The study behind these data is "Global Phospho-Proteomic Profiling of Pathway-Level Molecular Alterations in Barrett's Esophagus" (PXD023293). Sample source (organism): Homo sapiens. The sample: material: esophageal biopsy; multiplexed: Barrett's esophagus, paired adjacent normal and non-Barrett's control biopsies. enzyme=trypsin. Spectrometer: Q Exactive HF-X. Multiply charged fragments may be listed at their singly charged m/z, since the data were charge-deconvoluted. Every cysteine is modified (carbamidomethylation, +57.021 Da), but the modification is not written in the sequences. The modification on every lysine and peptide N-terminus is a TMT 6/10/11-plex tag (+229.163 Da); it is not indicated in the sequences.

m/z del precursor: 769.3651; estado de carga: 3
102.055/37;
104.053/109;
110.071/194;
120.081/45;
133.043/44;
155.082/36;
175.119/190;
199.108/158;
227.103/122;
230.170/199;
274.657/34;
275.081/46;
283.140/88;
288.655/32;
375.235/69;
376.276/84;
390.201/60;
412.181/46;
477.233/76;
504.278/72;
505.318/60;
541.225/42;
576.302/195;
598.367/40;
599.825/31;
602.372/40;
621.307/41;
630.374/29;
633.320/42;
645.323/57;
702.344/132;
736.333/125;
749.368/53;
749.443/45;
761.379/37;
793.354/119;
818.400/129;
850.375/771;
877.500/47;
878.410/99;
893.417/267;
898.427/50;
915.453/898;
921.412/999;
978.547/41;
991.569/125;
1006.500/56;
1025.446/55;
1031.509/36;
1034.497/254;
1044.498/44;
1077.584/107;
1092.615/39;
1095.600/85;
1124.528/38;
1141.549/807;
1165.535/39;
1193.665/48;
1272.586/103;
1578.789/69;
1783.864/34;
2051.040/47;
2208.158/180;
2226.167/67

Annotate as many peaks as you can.
102.055 = imm E, 104.053 = imm M, 133.043 = imm C(cam), 155.082 = int(PG), 175.119 = y1, 199.108 = int(PE-CO), 227.103 = int(PE), 230.170 = tag ion, 275.081 = int(CGG), 283.140 = int(PGQ), 375.235 = y3, 390.201 = b1, 412.181 = int(EPGQ), 477.233 = b2, 504.278 = y4, 541.225 = int(PGQEE), 576.302 = b3, 633.320 = y5, 736.333 = b4, 761.379 = y6, 793.354 = b5, 818.400 = y7, 850.375 = b6, 893.417 = a7, 898.427 = y8-NH3, 915.453 = y8, 921.412 = b7, 1006.500 = a8, 1034.497 = b8, 1044.498 = y9, 1124.528 = y10-NH3, 1141.549 = y10, 1165.535 = b9, 1272.586 = y11

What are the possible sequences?
CSVCGGAIMPEPGQEETVR - 99%